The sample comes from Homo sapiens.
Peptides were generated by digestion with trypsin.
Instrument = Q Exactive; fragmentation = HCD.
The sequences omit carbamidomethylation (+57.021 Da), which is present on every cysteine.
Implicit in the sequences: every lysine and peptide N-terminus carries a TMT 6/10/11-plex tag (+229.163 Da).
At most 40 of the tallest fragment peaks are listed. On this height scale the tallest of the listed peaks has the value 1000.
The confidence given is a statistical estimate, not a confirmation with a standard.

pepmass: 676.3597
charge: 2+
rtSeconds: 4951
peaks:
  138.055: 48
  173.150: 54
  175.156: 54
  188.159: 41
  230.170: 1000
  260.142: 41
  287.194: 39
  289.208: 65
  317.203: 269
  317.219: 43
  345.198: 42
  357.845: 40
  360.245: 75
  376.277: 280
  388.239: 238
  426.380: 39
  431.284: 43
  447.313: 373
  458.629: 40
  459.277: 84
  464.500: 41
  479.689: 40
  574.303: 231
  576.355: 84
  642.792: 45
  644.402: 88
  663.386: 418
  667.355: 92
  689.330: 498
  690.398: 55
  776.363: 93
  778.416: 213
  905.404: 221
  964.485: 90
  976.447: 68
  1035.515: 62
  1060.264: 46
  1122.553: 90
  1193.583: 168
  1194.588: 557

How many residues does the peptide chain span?
Number of residues: 9.

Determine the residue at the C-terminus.
K, lysine.

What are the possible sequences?
  SAADDSEAK - 99%

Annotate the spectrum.
230.170: tag ion; 689.330: b5; 663.386: y4; 447.313: y2; 376.277: y1; 317.203: b1; 388.239: b2; 574.303: b4; 905.404: b7; 778.416: y5; 776.363: b6; 667.355: parent-H2O++; 964.485: y7; 576.355: y3; 459.277: b3; 360.245: a2; 976.447: b8; 289.208: a1; 1035.515: y8; 431.284: a3

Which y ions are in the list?
y1, y2, y3, y4, y5, y7 and y8.

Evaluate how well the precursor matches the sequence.
The theoretical value, m/z 676.3589, yields a relative error of +1.2 ppm.